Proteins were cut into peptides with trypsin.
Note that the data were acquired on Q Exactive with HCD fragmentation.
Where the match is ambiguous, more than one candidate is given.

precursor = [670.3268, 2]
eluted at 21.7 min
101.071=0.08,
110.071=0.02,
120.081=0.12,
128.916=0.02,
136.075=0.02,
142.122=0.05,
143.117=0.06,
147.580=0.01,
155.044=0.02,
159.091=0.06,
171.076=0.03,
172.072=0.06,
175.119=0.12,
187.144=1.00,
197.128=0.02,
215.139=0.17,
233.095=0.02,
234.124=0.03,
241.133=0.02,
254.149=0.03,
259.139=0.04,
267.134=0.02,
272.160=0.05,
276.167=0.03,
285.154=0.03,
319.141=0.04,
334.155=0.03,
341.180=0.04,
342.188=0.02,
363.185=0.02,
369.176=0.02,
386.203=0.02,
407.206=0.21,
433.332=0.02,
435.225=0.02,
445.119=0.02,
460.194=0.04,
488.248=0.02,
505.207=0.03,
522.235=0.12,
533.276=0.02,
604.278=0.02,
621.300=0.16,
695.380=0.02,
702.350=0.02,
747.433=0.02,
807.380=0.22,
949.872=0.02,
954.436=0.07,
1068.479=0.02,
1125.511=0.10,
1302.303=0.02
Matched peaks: 187.144 a2+, 807.380 y6+, 407.206 y3+, 215.139 b2+, 621.300 y5+, 522.235 y4+, 120.081 Imm-F, 175.119 y1+, 1125.511 y9+, 159.091 Imm-W, 172.072 internal GN, 272.160 b3+, 259.139 y2-NH3+, 319.141 internal GNF, 276.167 y2+, 285.154 internal LGN, 334.155 internal FW, 254.149 b3-H2O+, 505.207 y4-NH3+, 1068.479 y8+, 369.176 b4-NH3+, 197.128 b2-H2O+, 233.095 internal MT, 386.203 b4+, 604.278 y5-NH3+, 533.276 b5+
Proposed sequence: TLGNFWVDMTR
Confidence: 99%
Other candidates: nothing close
Chemical formula: C60H90N16O17S
Calculated monoisotopic mass: 1338.6391 Da
Precursor mass error: -0.0 ppm
Backbone bonds with an ion: 9 of 10
Stretches of unproven order: T1-L2